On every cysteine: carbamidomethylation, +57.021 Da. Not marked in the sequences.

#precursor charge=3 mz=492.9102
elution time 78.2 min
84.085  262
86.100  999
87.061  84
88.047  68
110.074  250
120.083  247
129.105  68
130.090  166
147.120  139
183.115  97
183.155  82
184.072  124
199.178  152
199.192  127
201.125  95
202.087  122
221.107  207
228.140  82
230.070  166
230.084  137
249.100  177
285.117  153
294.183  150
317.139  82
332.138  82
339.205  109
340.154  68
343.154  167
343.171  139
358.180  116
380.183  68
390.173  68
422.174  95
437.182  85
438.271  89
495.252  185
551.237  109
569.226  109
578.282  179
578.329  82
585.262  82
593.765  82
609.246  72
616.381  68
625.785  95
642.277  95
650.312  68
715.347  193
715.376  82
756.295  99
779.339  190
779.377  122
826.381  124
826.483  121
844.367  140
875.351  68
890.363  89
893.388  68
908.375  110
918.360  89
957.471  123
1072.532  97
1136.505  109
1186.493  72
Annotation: y2 +FK at 294.183, y4 +NS at 495.252, y5 +M[Oxidation] at 642.277, y6 +H at 779.339, y6++ at 390.173, y7 +E at 908.375, y9 +DL at 1136.505, y10++ +N at 625.785, y6-CH4SO at 715.347, y6-CH4SO++ at 358.180, y7-H2O at 890.363, y8-CH4SO at 957.471, a2 at 199.178, imm(H) at 110.074, imm(F) at 120.083
Proposed peptides:
- IINDLEHM[Oxidation]NSFK (secure)
Modified residues: oxidation on M8 | Calculated monoisotopic mass: 1475.7079 Da | Matched intensity: 26% | Bond coverage: 7 of 11 | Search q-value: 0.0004 | Protein match: Phosphoenolpyruvate synthase (ppsA, P56070) | Protein positions: 385-396 | Precursor neutral mass: 1475.709 Da | Residues the ladder does not order: D4-L5, N9-S10, F11-K12

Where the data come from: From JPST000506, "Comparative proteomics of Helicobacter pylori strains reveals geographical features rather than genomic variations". Sample conditions: organism: Helicobacter pylori. Proteolysis was carried out with trypsin.